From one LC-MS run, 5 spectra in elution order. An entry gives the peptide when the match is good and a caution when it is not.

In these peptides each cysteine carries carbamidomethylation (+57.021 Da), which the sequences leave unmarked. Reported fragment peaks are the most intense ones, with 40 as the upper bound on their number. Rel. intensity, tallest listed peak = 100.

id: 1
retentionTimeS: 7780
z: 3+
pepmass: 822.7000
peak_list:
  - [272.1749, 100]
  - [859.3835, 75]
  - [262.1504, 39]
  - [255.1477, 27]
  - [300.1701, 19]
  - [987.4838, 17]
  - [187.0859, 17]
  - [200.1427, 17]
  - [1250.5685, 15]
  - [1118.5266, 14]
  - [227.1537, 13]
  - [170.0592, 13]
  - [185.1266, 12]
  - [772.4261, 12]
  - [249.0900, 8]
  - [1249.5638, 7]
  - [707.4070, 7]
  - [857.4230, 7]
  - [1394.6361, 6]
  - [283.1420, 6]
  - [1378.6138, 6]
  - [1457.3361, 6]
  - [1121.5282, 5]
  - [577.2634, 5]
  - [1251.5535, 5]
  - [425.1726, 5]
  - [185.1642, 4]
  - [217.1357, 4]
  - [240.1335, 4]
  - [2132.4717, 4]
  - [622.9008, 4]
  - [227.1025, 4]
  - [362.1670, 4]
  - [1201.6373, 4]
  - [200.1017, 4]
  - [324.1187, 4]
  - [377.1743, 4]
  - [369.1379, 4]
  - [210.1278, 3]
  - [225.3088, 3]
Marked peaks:
200.1017 → internal QA
262.1504 → y2
272.1749 → a2
283.1420 → internal PGQ
300.1701 → b2
377.1743 → y3
577.2634 → y5
859.3835 → y8
987.4838 → y9
1118.5266 → y10
1249.5638 → y11
1378.6138 → y12
Leading candidate: WIEETTAQ[Deamidated]QEMMKPGQAEDSR, probability 0.45; alternatively WIEETTAQQ[Deamidated]EMMKPGQAEDSR, probability 0.40; alternatively WIEETTAQQEMMKPGQAEDSR at M+1, probability 0.05
Protein's organism: Homo sapiens; Precursor neutral mass: 2465.078 Da

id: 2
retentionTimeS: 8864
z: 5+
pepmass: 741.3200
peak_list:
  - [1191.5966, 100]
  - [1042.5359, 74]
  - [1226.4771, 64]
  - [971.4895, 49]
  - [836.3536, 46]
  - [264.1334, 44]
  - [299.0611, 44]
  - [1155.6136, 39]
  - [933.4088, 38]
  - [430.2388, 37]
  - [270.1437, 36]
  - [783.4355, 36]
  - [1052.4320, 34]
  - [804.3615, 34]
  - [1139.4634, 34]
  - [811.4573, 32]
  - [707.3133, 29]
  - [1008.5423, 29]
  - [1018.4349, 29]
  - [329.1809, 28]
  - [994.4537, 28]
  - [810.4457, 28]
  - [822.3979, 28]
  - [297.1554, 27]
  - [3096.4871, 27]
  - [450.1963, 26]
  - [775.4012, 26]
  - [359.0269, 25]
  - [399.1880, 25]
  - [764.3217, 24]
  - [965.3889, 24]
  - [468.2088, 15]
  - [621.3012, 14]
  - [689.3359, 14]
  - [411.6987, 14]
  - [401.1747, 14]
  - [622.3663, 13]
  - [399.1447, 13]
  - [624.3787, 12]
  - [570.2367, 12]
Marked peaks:
297.1554 → b3-H2O
399.1880 → b4-NH3
570.2367 → y9++
707.3133 → y5
836.3536 → y6
965.3889 → y7
1018.4349 → y26+++
1052.4320 → y8
1139.4634 → y9
1226.4771 → y10
Leading candidate: QSVTSFPDADAFHHQ[Deamidated]VHDDDLLSSSEEECKDR, probability 0.30; alternatively QSVTSFPDADAFHHQVHDDDLLSSSEEECKDR at M+1, probability 0.25; alternatively something unlisted, probability 0.45
The 1 Da shift has two readings: isotope or deamidation.
Precursor neutral mass: 3701.564 Da

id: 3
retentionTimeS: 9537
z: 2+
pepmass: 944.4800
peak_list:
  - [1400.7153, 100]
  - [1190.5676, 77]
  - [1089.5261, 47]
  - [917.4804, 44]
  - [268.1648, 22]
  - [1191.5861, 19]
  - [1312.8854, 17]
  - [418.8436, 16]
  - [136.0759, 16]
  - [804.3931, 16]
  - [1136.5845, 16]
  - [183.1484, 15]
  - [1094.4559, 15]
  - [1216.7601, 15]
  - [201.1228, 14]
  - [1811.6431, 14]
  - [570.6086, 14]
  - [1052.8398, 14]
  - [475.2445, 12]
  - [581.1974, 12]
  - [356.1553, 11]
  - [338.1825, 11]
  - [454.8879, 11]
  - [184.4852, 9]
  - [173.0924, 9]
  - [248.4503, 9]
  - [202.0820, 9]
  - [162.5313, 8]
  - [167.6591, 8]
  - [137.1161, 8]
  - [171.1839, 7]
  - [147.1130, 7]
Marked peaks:
136.0759 → immonium Y
173.0924 → b2
201.1228 → internal IS
202.0820 → internal SN
268.1648 → b3-H2O
338.1825 → y2
475.2445 → y3
804.3931 → y6
917.4804 → y7
1089.5261 → y9
1190.5676 → y10
1400.7153 → y12
Leading candidate: ATISNPITGDLETVHYR at M+1, probability 0.60; alternatively ATISN[Deamidated]PITGDLETVHYR, probability 0.25
The 1 Da shift has two readings: isotope or deamidation.
Protein's organism: Homo sapiens; Precursor neutral mass: 1886.945 Da (M+1 peak)

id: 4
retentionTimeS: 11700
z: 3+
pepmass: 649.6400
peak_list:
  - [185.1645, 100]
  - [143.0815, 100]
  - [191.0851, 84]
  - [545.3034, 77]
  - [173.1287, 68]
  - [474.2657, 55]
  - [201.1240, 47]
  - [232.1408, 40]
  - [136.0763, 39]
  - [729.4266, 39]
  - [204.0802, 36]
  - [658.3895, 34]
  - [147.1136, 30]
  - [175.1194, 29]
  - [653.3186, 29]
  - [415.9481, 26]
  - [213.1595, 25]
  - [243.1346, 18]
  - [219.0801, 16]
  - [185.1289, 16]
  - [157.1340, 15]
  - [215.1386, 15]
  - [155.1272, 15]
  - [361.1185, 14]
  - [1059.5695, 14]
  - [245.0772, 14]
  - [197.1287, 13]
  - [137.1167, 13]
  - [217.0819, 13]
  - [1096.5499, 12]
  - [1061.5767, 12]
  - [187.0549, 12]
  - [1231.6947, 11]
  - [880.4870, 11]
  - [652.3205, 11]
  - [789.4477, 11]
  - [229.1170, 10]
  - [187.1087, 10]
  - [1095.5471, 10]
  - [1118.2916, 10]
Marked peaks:
175.1194 → y1
191.0851 → a2
219.0801 → b2
232.1408 → y2
474.2657 → y4
545.3034 → y5
658.3895 → y6
729.4266 → y7
Leading candidate: SMDELNHDFQALALEGR at M+1, probability 0.85; alternatively something unlisted, probability 0.15
Elemental formula: C82H128N24O29S; Protein's organism: Homo sapiens; Precursor neutral mass: 1945.898 Da (M+1 peak); Residues the ladder does not order: S1-M2, D3-Q10, L14-E15

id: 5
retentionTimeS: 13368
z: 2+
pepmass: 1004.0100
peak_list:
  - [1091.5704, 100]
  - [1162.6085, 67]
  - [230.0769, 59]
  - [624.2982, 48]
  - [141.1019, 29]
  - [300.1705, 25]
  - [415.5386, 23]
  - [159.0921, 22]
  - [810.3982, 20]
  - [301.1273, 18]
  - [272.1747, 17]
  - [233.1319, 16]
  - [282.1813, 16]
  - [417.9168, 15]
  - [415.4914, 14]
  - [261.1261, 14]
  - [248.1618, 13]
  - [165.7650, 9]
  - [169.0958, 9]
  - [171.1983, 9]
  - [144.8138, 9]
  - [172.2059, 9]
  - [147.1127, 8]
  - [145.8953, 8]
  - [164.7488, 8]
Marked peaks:
141.1019 → internal AP-CO
147.1127 → y1
159.0921 → immonium W
169.0958 → internal AP
230.0769 → internal ND
248.1618 → y2
272.1747 → a2
282.1813 → internal PAL
300.1705 → b2
624.2982 → y5
810.3982 → y7
1091.5704 → y10
1162.6085 → y11
Leading candidate: LWN[Deamidated]TTEVAPALSVFNDTK, probability 0.70; alternatively LWNTTEVAPALSVFNDTK at M+1, probability 0.20
The 1 Da shift has two readings: isotope or deamidation.
Protein's organism: Homo sapiens; Precursor neutral mass: 2006.005 Da

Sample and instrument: The sample material stems from Homo sapiens. Conditions of this sample: material: eutopic endometrial stromal cells; method: SILAC spike-in standard, Q Exactive LC-MS/MS. The proteins had been digested by trypsin. The fragmentation method was HCD.